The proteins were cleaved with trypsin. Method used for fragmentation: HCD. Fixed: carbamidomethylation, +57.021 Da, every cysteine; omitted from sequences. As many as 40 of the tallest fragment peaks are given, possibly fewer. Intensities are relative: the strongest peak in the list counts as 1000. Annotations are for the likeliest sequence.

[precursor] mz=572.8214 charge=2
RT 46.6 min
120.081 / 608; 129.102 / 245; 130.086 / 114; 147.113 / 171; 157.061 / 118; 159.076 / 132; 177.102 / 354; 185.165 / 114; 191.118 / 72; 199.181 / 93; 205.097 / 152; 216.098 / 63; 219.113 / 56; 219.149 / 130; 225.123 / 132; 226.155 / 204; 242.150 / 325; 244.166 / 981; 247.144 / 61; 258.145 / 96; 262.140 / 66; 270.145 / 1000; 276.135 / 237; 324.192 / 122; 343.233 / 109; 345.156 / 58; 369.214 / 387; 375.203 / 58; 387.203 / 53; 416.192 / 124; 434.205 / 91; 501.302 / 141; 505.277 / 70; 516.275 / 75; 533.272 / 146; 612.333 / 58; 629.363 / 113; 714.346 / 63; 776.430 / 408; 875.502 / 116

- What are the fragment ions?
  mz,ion
120.081,Imm-F
129.102,y1-18
130.086,y1-17
147.113,y1
157.061,b1
159.076,internal-SA
216.098,internal-QS
219.149,internal-VF-28
226.155,y2-18
242.150,a2
244.166,y2
247.144,internal-VF
258.145,internal-SAV
270.145,b2
276.135,internal-FQ
343.233,y3
369.214,b3
375.203,internal-VFQ
434.205,internal-FQSA
501.302,y5
612.333,y6-17
629.363,y6
714.346,b6-17
776.430,y7
875.502,y8

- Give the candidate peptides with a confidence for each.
  (ac)-NIVFQSAVPK
Reliability: 99%

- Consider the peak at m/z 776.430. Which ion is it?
  m/z 776.430 is labelled y7, which refers to the last 7 residues (FQSAVPK), charge 1+.

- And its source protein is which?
  ADP-ribosylation factor-binding protein GGA1 (GGA1, Q9UJY5), residues 557 to 566.